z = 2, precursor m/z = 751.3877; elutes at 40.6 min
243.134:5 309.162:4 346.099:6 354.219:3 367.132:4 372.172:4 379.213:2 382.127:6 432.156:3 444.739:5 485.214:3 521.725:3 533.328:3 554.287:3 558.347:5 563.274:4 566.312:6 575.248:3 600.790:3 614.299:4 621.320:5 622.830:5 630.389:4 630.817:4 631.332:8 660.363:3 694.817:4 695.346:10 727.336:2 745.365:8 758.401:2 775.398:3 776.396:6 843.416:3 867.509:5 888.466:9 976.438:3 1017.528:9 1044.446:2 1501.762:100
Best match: LEELELDEQQKK
Confidence: near certain, 99%
Alternative assignments: nothing close
Formula: C64H108N16O25
Explained intensity: 54%
Bond coverage: 6 of 11
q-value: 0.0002
Fragment matches:
b2: 243.13
b3: 372.17
y7^2: 444.74
b5: 614.30
y10-H2O^2: 621.32
y5: 660.36
y6: 775.40
y7: 888.47
y8: 1017.53
prec: 1501.76

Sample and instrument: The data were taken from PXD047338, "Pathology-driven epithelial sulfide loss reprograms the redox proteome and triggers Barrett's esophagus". The sample derives from Homo sapiens. Conditions of this sample: material: esophageal biopsy. Enzyme: trypsin. The instrument in this experiment was timsTOF Pro 2.